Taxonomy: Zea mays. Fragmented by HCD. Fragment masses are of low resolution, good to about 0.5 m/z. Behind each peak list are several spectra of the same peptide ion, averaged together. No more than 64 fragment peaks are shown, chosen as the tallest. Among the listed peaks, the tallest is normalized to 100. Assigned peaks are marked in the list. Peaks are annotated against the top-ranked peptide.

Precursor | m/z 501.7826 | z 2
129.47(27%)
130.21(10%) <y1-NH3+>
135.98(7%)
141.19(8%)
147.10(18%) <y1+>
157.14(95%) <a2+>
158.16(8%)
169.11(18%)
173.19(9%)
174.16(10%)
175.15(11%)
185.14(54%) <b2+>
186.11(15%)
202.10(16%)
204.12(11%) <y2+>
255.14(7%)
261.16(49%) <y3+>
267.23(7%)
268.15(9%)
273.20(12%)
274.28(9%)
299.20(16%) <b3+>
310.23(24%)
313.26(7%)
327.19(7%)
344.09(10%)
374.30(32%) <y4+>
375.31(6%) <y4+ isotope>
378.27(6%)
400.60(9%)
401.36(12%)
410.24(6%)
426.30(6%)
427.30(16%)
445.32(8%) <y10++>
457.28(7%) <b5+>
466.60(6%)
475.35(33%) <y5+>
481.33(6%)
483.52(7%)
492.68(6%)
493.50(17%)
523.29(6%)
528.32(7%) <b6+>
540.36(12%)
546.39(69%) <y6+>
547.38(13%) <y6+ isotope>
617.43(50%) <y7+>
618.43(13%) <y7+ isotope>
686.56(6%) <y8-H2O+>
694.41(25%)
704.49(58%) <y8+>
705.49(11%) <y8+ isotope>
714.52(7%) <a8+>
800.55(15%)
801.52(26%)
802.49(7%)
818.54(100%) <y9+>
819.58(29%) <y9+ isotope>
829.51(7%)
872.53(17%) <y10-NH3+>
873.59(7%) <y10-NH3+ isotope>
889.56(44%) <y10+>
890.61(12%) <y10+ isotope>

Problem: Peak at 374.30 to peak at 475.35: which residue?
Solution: Difference 101.05, in line with threonine (T) (residue mass 101.05).

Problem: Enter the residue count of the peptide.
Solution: 11 residues in total.

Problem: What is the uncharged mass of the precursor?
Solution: 1001.551 Da [(m/z − 1.00728) × 2].

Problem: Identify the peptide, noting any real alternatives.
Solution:
1) LANSAATIGGK, firm

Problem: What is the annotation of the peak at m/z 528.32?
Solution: The signal at m/z 528.32 corresponds to b6+, namely the first 6 residues (LANSAA), charge 1+.

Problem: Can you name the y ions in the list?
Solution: y1, y2, y3, y4, y5, y6, y7, y8, y9 and y10.

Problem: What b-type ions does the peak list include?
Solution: b2, b3, b5 and b6.

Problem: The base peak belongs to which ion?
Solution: m/z 818.54 = y9+; the last 9 residues (NSAATIGGK), charge 1+.